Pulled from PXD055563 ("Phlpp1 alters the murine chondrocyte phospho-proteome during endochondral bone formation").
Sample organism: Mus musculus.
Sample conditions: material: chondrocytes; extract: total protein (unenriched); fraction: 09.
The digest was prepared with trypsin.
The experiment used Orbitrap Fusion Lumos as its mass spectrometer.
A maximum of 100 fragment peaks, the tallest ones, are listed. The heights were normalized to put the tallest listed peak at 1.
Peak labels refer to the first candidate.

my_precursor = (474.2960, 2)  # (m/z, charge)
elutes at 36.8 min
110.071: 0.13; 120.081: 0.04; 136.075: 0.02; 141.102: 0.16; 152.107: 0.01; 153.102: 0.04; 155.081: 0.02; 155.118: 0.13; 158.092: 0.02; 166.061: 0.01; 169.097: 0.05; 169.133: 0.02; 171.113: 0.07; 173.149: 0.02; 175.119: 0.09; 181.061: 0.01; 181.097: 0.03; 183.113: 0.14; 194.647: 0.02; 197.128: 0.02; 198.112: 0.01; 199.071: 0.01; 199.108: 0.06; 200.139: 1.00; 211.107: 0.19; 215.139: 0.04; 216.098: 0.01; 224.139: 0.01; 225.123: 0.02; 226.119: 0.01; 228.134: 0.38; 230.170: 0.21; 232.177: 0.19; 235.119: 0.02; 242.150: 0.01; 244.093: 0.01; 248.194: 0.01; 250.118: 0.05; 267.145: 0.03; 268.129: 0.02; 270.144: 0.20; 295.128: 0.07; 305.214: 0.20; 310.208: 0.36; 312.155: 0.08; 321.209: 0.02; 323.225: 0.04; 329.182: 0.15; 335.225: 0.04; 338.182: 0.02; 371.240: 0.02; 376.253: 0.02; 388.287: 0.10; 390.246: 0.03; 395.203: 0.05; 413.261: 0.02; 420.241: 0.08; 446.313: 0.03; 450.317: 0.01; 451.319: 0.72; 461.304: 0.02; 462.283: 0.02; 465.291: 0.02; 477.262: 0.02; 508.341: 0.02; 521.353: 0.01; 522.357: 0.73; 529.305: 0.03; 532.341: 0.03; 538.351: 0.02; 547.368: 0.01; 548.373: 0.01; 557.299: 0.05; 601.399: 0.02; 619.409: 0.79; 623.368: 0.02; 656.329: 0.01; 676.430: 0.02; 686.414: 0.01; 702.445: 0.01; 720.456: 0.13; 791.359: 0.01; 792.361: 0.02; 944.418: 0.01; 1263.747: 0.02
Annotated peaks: {"200.139": "a3", "619.409": "y3", "451.319": "y1", "228.134": "b3", "270.144": "internal TAP", "305.214": "intact tag", "141.102": "internal AP-CO", "329.182": "b4", "720.456": "y4", "169.097": "internal AP", "601.399": "y3-H2O", "465.291": "precursor-H2O 2+", "548.373": "y2", "702.445": "y4-H2O"}
Best candidate: AGVTAPK[+304.2071]
Conf.: likely, 80%
Could also be: anything else [unlikely, 20%]